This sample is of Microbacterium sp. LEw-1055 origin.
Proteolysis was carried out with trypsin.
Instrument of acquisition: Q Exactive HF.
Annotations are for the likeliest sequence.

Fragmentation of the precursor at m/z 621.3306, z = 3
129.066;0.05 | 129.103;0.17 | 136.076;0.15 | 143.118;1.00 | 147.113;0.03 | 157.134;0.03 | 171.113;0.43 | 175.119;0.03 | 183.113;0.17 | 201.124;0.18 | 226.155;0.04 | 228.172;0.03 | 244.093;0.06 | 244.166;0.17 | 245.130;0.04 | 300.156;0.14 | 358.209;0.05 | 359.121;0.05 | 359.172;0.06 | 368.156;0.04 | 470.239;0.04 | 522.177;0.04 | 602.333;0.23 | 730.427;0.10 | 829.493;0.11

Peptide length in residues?
A total of 17 residues.

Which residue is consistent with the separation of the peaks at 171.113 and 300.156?
The match is glutamate (E): gap 129.043, residue mass 129.043.

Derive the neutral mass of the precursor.
The calculation (m/z − 1.00728) × 3 returns 1860.970 Da.

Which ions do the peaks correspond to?
129.066 internal GA, 129.103 y_1-18, 136.076 imm(Y), 143.118 a_2, 147.113 y_1, 171.113 b_2, 226.155 y_2-18, 228.172 internal VK, 244.093 internal GAD, 244.166 y_2, 245.130 internal PF, 300.156 b_3, 358.209 y_3, 359.121 internal GADD, 359.172 internal PFN, 602.333 y_5, 730.427 y_6, 829.493 y_7

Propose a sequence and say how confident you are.
GLEVGADDYIVKPFNPK
Estimated confidence: 99%

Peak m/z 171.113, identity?
The signal at m/z 171.113 is annotated b_2: the first 2 residues (GL), charge 1+.

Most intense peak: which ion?
m/z: 143.118 | Ion: a_2 | Description: the first 2 residues (GL), charge 1+, minus CO

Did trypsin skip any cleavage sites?
No site was missed.

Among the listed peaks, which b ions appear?
b2 and b3.